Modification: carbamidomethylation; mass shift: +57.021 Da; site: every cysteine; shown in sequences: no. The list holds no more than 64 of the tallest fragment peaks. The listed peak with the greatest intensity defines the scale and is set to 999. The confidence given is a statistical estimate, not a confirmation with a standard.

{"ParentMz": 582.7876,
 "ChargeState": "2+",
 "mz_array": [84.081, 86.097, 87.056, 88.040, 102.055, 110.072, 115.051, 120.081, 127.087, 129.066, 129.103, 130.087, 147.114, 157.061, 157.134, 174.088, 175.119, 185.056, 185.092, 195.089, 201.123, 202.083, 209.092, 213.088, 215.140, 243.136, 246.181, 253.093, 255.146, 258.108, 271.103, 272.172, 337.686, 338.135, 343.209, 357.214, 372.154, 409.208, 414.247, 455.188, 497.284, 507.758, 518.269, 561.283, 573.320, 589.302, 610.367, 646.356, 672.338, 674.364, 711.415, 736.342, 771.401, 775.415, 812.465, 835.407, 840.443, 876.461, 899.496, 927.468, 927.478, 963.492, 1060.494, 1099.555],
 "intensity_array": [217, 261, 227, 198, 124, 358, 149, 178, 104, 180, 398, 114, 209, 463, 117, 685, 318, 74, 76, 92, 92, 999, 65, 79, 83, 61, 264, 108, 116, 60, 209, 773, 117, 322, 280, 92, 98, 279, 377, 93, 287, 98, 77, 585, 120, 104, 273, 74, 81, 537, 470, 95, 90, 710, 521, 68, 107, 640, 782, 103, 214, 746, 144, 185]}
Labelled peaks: y1 +R 175.12 | y2 +P 272.17 | y3 +A 343.21 | y4 +A 414.25 | y5 +M[+15.9949] 561.28 | y6 +L 674.36 | y6 2+ 337.69 | y7 +T 775.42 | y8 +T 876.46 | y9 +S 963.49 | b2 +NS 202.08 | y2-NH3 255.15 | y5-CH4SO 497.28 | y6-CH4SO 610.37 | y7-CH4SO 711.42 | y8-CH4SO 812.47 | y9-CH4SO 899.50 | b2-NH3 185.06 | b3-H2O 271.10 | b4-H2O 372.15 | a1 87.06 | a2 174.09 | internal-TL 215.14 | immonium L/I 86.10
Candidate: NSSTTLM[+15.9949]AAPR (0.99)
Mods: oxidation on M7 | Mass error: +0.2 ppm | Bond coverage: 9 of 10 | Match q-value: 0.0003 | Protein: Cell division protein ZapD (zapD, A0ABD0BU40) | Location: 97-107 | Taxon: Enterobacter cloacae

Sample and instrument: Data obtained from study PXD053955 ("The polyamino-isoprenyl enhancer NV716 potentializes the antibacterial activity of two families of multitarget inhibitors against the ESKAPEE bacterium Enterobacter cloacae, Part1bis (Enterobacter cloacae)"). Origin (species): Enterobacter cloacae. Recorded for this sample: strain: ATCC 23355; material: cell lysate; extract: streptavidin enrichment of click-labelled proteins. Digest: trypsin. The instrument in this experiment was Q Exactive Plus. Peaks come from MaxQuant's processed lists, in which most multiply charged fragments are given as 1+.